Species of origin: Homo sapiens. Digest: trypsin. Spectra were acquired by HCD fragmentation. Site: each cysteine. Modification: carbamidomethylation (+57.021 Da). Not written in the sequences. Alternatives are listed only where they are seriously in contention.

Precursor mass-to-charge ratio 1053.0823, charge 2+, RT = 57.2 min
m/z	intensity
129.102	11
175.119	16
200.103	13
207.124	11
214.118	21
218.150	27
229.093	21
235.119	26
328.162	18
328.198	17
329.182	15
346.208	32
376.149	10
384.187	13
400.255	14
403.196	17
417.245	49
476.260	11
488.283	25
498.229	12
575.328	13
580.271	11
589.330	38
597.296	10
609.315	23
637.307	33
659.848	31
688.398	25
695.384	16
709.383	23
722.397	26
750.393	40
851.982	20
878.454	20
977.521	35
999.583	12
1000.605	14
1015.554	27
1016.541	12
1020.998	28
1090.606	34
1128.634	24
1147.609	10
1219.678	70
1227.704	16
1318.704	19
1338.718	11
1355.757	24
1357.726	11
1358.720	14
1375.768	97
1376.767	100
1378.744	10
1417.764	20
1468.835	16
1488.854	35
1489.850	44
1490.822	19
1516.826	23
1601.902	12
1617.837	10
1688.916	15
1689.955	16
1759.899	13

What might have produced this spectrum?
1. (pyro)-QKYPHLQVIGGNVVTAAQAK: high

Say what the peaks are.
129.102 [y1-18] | 200.103 [AQ internal] | 207.124 [PH-28 internal] | 214.118 [NV internal] | 218.150 [y2] | 229.093 [GGN internal] | 235.119 [PH internal] | 328.162 [GGNV internal] | 328.198 [y3-18] | 329.182 [y3-17] | 346.208 [y3] | 403.196 [b3] | 417.245 [y4] | 476.260 [PHLQ internal] | 488.283 [y5] | 575.328 [PHLQV internal] | 589.330 [y6] | 609.315 [a5] | 637.307 [b5] | 659.848 [b12^2] | 688.398 [y7] | 709.383 [b13^2] | 722.397 [a6] | 750.393 [b6] | 851.982 [y17^2] | 878.454 [b7] | 977.521 [b8] | 1015.554 [y11] | 1090.606 [b9] | 1128.634 [y12] | 1227.704 [y13] | 1355.757 [y14] | 1417.764 [b13] | 1468.835 [y15] | 1516.826 [b14] | 1688.916 [b16]

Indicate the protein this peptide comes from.
Inosine-5'-monophosphate dehydrogenase 1 (IMPDH1, P20839), residues 292 to 311.

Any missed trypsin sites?
1 missed: after K2.

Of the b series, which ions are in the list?
b3, b5, b6, b7, b8, b9, b12, b13, b14 and b16.

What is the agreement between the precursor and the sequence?
m/z calculated: 1053.0787. Resulting error: +3.4 ppm.